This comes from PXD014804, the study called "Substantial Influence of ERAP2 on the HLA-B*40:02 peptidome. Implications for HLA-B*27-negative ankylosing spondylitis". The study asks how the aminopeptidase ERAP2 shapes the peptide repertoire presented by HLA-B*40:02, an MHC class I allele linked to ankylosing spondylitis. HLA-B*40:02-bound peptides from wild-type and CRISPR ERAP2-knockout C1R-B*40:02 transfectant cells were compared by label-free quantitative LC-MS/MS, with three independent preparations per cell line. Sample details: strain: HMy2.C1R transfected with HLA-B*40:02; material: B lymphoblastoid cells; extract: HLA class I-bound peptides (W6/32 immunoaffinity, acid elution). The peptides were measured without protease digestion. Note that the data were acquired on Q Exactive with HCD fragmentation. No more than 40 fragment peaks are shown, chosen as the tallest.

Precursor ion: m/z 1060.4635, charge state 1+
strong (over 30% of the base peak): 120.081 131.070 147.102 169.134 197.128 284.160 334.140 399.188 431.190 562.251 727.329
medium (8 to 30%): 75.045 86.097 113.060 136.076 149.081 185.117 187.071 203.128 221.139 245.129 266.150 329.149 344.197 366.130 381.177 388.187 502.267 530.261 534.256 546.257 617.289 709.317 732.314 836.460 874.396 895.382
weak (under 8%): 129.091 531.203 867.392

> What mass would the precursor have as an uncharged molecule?
In daltons, 1059.456, from (m/z − 1.00728) × 1.

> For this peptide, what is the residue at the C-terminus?
It is phenylalanine (F).

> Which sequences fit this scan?
- GEFPVSDYF, high

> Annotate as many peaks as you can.
120.081 -> imm F, 136.076 -> imm Y, 187.071 -> b2, 266.150 -> int. PVS-H2O, 284.160 -> int. PVS, 329.149 -> y2, 334.140 -> b3, 344.197 -> int. FPV, 366.130 -> int. SDY, 399.188 -> int. PVSD, 431.190 -> b4, 502.267 -> a5, 530.261 -> b5, 531.203 -> y4, 562.251 -> int. PVSDY, 617.289 -> b6, 709.317 -> y6-H2O, 727.329 -> y6, 732.314 -> b7, 867.392 -> a8, 874.396 -> y7, 895.382 -> b8

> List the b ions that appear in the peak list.
b2, b3, b4, b5, b6, b7 and b8.

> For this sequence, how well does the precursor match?
The m/z calculates to 1060.4622, so the error is +1.2 ppm.

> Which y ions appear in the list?
y2, y4, y6 and y7.

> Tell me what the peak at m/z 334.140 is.
It is b3 at m/z 334.140: the first 3 residues (GEF), charge 1+.